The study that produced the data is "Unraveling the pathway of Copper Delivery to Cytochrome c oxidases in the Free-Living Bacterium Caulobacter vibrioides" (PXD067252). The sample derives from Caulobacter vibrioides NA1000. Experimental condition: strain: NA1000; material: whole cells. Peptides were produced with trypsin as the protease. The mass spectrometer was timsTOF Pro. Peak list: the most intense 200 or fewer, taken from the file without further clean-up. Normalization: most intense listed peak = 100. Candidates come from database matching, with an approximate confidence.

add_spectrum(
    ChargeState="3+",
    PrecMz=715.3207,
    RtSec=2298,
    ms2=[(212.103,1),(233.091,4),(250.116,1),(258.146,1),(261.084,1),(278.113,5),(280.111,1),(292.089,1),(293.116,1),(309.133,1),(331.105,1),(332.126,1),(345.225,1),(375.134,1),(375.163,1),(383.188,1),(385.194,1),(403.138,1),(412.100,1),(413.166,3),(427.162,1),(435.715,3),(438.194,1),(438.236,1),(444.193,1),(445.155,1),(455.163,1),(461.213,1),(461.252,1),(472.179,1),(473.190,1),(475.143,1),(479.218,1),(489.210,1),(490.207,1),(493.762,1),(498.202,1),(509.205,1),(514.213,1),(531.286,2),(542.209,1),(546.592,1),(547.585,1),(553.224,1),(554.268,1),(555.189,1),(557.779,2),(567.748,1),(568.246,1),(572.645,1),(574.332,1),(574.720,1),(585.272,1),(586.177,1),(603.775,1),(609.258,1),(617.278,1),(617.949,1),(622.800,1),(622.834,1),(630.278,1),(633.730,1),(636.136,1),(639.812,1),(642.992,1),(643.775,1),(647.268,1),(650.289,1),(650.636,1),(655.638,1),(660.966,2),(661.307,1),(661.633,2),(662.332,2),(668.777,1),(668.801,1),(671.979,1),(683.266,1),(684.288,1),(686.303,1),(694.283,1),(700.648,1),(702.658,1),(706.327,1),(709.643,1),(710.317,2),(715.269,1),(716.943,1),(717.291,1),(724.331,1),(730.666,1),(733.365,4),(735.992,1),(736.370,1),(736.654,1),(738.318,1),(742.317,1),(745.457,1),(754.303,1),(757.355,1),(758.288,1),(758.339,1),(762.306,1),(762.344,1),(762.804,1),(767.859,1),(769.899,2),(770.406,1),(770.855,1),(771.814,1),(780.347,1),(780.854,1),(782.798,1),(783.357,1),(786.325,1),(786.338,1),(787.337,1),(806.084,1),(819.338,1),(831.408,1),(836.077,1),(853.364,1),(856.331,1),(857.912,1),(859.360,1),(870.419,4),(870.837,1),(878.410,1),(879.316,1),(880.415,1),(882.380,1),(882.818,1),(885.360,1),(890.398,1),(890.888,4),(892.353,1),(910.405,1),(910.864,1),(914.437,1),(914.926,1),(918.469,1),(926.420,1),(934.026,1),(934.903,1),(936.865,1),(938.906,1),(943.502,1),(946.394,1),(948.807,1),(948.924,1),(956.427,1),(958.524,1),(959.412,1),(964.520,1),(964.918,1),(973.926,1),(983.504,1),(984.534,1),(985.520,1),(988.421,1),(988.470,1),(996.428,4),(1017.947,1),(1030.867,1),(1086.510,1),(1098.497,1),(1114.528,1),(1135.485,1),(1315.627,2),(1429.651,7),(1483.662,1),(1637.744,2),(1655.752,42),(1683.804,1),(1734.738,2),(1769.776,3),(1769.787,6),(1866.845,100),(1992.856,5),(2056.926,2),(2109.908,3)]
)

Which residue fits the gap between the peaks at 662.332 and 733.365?
They sit 71.033 apart, and that matches alanine (A) (residue mass 71.037).

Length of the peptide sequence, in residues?
It contains 19 residues.

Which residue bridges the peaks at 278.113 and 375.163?
Gap 97.050: proline (P), residue mass 97.053.

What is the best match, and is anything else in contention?
YNPNPEDAEMLHAMADAVR
Confidence in the match: confident

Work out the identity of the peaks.
y17: 1866.845
y15: 1655.752
y13: 1429.651
y16: 1769.787
b2: 278.113
y7: 733.365
y8: 870.419
internal-PEDA: 413.166
y8++: 435.715
y5: 531.286
y10++: 557.779
y15-H2O: 1637.744
y18+++: 660.966
y6: 662.332
b4-NH3: 472.179
internal-PEDAE: 542.209
internal-PNPED: 553.224
b2-NH3: 261.084
internal-NP: 212.103
y9: 983.504
a2: 250.116
a4: 461.213
b4: 489.210
b3: 375.163
prec-NH3+++: 709.643
internal-PNPE: 438.194
y14-H2O++: 770.855
internal-EDAE: 445.155
internal-AEM: 332.126
y3: 345.225
y13-H2O++: 706.327